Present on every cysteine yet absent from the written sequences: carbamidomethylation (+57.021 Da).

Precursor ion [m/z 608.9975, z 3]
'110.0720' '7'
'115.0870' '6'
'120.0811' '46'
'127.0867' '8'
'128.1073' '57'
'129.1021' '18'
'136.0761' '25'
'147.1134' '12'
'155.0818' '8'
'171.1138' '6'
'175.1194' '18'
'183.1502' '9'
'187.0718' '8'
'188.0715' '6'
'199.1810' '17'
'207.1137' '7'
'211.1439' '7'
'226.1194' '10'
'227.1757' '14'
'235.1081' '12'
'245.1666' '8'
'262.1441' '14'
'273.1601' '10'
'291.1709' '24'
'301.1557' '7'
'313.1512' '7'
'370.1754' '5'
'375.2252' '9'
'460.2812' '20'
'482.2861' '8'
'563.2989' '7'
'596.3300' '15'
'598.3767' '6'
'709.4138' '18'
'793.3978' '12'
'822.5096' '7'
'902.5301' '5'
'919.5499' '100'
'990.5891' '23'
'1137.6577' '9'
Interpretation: [Acetyl]-LYGPTNFAPIINHVAR - 85%
Mods: acetylation on the N-terminus
Monoisotopic mass: 1823.9683 Da
Explained intensity: 75%
Cleavages seen: 7 of 15
Source protein: Copine-1 (CPNE1, Q99829)
Location: 385-400
Taxon: Homo sapiens
Neutral mass: 1823.971 Da
Fragment assignments: 110.0720 = immonium H; 120.0811 = immonium F; 127.0867 = int. GP-CO; 128.1073 = a1; 136.0761 = immonium Y; 155.0818 = int. GP; 171.1138 = int. VA; 175.1194 = y1; 183.1502 = int. PI-CO; 199.1810 = int. II-CO; 211.1439 = int. PI; 227.1757 = int. II; 291.1709 = a2; 301.1557 = b2-H2O; 313.1512 = int. PTN; 370.1754 = int. GPTN; 460.2812 = y8 2+; 482.2861 = y4; 596.3300 = y5; 709.4138 = y6; 902.5301 = y8-NH3; 919.5499 = y8; 990.5891 = y9; 1137.6577 = y10

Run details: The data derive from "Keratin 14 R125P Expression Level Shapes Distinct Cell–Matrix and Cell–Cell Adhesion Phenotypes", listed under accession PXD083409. This sample is of Homo sapiens origin. Peptides were produced with trypsin as the protease. Recorded on Q Exactive HF.